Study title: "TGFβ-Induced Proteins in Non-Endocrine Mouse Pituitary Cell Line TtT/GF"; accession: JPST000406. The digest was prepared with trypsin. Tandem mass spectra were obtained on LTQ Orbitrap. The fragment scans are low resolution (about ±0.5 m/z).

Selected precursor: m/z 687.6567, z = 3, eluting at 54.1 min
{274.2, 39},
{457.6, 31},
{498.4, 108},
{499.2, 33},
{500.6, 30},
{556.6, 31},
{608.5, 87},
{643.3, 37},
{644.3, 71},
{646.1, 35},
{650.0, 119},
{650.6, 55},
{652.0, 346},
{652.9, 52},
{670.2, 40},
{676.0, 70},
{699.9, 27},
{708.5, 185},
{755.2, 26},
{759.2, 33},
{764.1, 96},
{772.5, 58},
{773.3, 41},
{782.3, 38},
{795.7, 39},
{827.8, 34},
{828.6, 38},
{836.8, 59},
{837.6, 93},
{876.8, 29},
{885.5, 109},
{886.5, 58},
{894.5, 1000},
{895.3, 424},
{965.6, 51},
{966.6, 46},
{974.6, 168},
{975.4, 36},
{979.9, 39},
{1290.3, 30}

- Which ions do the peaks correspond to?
    498.4 y4
  608.5 y10²⁺
  652.0 y11²⁺ +S
  708.5 y12²⁺ +L
  772.5 y13²⁺ +Q
  836.8 y14²⁺ +E
  894.5 y15²⁺ +D
  974.6 y16²⁺ +C[+57.0215]
  650.0 y16³⁺
  274.2 b2 +LC[+57.0215]
  646.1 b5 +DEQ
  759.2 b6 +L
  782.3 b13²⁺
  885.5 y15-H2O²⁺
  499.2 y4+i

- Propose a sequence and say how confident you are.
  * LC[+57.0215]DEQLSSQSHYDFGLR[+6.0201] | high, 99%